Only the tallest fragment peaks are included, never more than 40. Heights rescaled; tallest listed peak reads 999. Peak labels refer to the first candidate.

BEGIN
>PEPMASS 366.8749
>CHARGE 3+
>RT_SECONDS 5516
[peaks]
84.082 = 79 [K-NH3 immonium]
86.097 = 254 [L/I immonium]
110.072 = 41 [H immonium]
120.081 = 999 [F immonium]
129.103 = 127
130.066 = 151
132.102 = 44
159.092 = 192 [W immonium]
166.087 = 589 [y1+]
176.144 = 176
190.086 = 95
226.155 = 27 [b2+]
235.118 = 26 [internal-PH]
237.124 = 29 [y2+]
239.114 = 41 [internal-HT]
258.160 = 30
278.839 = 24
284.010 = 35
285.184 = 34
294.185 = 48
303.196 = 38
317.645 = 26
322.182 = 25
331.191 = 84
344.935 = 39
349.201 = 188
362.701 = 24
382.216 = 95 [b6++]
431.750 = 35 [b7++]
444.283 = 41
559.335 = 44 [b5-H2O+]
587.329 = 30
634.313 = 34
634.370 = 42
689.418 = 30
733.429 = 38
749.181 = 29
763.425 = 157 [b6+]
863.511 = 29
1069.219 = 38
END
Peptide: KPHTLWVAF - 0.99
Theoretical neutral mass: 1097.6022 Da
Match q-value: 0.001
From protein: Pre-mRNA-splicing factor SYF1 (XAB2, Q9HCS7)
Measured neutral mass: 1097.603 Da

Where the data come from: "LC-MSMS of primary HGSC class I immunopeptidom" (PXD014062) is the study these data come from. The sample comes from Homo sapiens. Peptides analyzed as is, no protease digest. MS/MS acquired on Q Exactive HF.